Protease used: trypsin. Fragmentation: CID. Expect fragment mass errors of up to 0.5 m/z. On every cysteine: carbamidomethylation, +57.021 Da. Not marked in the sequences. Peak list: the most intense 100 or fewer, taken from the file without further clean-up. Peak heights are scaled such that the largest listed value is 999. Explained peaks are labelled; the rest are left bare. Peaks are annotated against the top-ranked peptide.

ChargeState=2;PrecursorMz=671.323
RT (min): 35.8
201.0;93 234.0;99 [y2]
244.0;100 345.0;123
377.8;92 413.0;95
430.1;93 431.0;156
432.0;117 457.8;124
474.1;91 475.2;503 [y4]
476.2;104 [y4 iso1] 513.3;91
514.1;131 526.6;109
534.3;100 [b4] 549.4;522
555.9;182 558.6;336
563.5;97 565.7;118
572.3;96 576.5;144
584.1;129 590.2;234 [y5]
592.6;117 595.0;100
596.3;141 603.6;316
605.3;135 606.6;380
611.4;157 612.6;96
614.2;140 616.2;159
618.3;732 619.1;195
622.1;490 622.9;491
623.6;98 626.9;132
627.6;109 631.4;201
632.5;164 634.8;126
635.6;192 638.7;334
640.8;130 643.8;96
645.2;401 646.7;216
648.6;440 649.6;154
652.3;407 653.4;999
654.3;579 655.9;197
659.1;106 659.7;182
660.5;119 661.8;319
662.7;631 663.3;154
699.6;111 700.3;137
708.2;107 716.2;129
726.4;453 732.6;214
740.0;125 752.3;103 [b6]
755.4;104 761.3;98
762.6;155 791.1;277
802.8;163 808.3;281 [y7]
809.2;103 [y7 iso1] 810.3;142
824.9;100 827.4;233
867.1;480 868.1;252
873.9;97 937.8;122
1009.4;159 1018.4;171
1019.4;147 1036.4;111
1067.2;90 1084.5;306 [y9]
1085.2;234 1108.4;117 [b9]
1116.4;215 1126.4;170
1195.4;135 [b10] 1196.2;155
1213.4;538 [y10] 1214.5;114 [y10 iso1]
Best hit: KEFEMSN[+0.9840]LQSK
Reliability: strong, 95%
Alternatives: -
Modified residues: deamidation on N7; Molecular formula: C57H92N14O21S; Calculated monoisotopic mass: 1340.6282 Da; Cleavages seen: 7 of 10; Neutral mass: 1340.631 Da; Order not fixed by the main ion series: F3-E4, M5-S6, L8-Q9